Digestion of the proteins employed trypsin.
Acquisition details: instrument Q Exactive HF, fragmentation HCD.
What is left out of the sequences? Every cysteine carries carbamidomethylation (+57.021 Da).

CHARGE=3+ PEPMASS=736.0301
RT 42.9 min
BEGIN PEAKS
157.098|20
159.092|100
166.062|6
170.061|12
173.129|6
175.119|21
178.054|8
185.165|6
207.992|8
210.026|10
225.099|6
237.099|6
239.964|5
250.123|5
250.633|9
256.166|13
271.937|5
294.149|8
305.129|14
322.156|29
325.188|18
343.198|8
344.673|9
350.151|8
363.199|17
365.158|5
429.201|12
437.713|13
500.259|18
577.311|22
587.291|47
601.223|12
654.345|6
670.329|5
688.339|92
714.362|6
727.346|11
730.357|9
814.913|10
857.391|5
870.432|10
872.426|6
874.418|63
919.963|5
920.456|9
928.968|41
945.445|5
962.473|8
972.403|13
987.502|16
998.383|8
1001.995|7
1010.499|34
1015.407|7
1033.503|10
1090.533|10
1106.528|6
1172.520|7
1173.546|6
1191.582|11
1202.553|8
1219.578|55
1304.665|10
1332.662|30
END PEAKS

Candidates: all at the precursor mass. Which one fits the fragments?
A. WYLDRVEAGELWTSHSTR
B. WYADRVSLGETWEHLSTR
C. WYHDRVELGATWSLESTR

Option A.

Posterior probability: 99%
Assignments: immonium W at 159.092 | y6 at 688.339 | y7 at 874.418 | b10 at 1219.578 | y5 at 587.291 | y16 2+ at 928.968 | y17 2+ at 1010.499 | b11 at 1332.662 | a2 at 322.156 | y1 at 175.119 | y4 at 500.259 | y3 at 363.199 | y8 at 987.502 | y7 2+ at 437.713 | y7-NH3 2+ at 429.201 | a10 at 1191.582 | b8 at 1033.503 | y14 2+ at 814.913 | b9 at 1090.533 | a11 at 1304.665 | y16-NH3 2+ at 920.456 | precursor-NH3 3+ at 730.357 | y6 2+ at 344.673 | y4 2+ at 250.633 | b10-NH3 at 1202.553 | b7 at 962.473 | y5 2+ at 294.149 | b2 at 350.151 | y17-NH3 2+ at 1001.995 | y15 2+ at 872.426 | internal SH at 225.099 | y6-H2O at 670.329 | y16-H2O 2+ at 919.963 | y7-NH3 at 857.391 | b7-NH3 at 945.445